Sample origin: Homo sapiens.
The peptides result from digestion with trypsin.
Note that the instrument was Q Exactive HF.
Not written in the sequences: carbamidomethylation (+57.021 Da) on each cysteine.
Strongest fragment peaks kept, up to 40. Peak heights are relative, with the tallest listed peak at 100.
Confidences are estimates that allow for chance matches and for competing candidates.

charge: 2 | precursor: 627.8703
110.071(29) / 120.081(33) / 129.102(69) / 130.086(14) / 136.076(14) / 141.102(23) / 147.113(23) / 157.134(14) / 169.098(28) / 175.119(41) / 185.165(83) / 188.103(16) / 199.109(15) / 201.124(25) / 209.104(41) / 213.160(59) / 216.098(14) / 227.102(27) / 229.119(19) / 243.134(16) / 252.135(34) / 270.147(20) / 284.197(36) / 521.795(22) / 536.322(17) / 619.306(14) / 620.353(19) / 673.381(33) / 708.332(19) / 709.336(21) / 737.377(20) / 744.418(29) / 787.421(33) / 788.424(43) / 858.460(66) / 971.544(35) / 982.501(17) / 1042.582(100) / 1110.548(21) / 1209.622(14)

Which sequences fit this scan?
IVALNAHTFLR 99%

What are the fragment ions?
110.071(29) H immonium / 120.081(33) F immonium / 129.102(69) ? / 130.086(14) ? / 136.076(14) ? / 141.102(23) ? / 147.113(23) ? / 157.134(14) ? / 169.098(28) ? / 175.119(41) y1 / 185.165(83) a2 / 188.103(16) ? / 199.109(15) ? / 201.124(25) ? / 209.104(41) int. AH / 213.160(59) b2 / 216.098(14) ? / 227.102(27) ? / 229.119(19) ? / 243.134(16) ? / 252.135(34) ? / 270.147(20) ? / 284.197(36) b3 / 521.795(22) y9++ / 536.322(17) y4 / 619.306(14) ? / 620.353(19) ? / 673.381(33) y5 / 708.332(19) ? / 709.336(21) ? / 737.377(20) ? / 744.418(29) y6 / 787.421(33) ? / 788.424(43) ? / 858.460(66) y7 / 971.544(35) y8 / 982.501(17) ? / 1042.582(100) y9 / 1110.548(21) ? / 1209.622(14) ?

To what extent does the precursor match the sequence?
Error +1.3 ppm vs. calculated m/z 627.8695.

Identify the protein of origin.
RNA 2'-O-methyltransferase FBLL1 (FBLL1, A6NHQ2), residues 257 to 267 (shared; other genes: 1).

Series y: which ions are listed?
y1, y4, y5, y6, y7, y8 and y9.